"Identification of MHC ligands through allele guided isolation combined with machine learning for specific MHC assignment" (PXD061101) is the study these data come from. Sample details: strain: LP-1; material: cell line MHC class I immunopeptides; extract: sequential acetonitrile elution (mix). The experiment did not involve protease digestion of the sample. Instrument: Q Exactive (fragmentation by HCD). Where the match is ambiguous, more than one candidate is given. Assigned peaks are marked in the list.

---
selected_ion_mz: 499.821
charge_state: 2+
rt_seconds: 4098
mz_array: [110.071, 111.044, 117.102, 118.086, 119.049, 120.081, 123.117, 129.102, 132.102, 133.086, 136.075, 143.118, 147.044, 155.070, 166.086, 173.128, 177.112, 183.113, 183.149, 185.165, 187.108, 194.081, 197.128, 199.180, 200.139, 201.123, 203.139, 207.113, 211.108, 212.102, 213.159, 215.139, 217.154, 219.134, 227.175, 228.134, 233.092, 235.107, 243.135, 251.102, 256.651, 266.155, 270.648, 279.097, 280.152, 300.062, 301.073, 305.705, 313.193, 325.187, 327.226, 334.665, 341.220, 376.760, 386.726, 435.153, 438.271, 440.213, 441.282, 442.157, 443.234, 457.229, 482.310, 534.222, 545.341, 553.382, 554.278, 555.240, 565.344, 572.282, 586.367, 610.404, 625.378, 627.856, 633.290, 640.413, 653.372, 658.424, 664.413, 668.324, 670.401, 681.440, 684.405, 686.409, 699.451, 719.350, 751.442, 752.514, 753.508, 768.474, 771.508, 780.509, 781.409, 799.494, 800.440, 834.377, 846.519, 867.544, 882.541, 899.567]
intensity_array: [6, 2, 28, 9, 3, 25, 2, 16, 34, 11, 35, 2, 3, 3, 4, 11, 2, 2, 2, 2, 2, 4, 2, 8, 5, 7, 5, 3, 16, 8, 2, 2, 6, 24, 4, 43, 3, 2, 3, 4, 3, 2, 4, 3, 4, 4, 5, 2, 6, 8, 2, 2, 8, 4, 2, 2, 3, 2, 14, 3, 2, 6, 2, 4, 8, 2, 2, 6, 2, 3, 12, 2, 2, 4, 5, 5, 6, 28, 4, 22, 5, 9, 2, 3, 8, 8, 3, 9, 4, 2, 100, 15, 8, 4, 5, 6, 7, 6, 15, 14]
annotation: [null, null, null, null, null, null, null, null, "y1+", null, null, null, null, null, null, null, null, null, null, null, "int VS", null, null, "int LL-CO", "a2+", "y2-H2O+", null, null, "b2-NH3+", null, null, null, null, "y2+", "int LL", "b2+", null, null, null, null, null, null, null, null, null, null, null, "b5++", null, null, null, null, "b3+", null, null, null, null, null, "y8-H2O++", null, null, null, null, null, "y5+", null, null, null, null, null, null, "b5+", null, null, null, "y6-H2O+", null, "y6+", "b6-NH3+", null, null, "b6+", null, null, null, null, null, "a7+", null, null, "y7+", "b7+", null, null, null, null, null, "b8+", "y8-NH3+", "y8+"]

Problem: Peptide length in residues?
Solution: Residue count: 9.

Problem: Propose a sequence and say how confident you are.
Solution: VQLLRAVSL
Estimated probability: 99%